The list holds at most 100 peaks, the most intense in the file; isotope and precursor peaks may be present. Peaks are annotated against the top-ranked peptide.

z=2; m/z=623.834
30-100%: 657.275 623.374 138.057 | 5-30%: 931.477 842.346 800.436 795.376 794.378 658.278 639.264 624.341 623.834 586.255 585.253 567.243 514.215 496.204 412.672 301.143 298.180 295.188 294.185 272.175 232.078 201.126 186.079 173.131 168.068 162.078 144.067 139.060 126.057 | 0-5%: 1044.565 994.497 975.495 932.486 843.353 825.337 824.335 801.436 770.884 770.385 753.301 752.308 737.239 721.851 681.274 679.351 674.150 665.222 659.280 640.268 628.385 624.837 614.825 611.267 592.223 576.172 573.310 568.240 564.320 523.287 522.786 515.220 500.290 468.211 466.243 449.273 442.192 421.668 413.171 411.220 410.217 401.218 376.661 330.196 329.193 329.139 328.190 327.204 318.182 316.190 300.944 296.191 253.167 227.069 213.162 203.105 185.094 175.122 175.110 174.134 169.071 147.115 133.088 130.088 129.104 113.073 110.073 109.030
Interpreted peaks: [(175.122, "y1 +R"), (272.175, "y2 +P"), (401.218, "y3 +E"), (500.290, "y4 +V"), (628.385, "y5 +K"), (800.436, "y7 +GD"), (931.477, "y8 +M"), (466.243, "y8^2+"), (1044.565, "y9 +L"), (522.786, "y9^2+"), (573.310, "y10^2+ +T"), (203.105, "b2 +TT"), (316.190, "b3 +L"), (975.495, "b9"), (185.094, "b2-H2O"), (298.180, "b3-H2O"), (175.110, "a2"), (614.825, "prec-H2O^2+"), (623.834, "prec^2+"), (523.287, "y9^2+ iso1"), (624.341, "prec^2+ iso1"), (624.837, "prec^2+ iso2"), (801.436, "y7 iso1"), (932.486, "y8 iso1")]
Best candidate: TTLMGDKVEPR [90%]
Theoretical neutral mass: 1245.6387 Da; Explained intensity: 14%; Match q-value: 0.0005; Neutral mass: 1245.653 Da; Residues the ladder does not order: G5-D6

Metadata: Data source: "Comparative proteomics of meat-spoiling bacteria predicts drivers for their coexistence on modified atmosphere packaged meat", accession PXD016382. The protease used was trypsin. The peptide ions were fragmented by HCD; the mass spectrometer was Q Exactive HF-X.